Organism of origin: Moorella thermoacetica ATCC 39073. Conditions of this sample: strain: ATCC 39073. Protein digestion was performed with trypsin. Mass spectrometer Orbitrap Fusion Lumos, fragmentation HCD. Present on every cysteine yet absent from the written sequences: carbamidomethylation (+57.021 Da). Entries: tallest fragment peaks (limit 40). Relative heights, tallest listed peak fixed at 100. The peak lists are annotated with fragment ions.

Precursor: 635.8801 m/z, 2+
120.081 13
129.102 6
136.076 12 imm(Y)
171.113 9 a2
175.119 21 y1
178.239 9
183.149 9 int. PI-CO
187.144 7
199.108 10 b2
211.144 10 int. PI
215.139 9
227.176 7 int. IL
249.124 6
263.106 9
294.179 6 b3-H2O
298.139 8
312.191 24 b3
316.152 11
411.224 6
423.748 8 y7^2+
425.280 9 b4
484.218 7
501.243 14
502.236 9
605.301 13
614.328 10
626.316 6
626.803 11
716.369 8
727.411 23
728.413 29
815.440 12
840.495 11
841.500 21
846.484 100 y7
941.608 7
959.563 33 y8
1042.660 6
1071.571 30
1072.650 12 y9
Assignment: TPILPQYVIAR
Est. probability: 90%
Precursor error: +0.9 ppm
Bond coverage: 4 of 10
Neutral mass: 1269.746 Da
Residues whose order the peaks leave open: T1-P2, P5-A10
Another precursor seems to contribute: VDTLIIIPNDR (2+), giving b3 316.15, y4 501.24, y5 614.33, y6 727.41, y7 840.50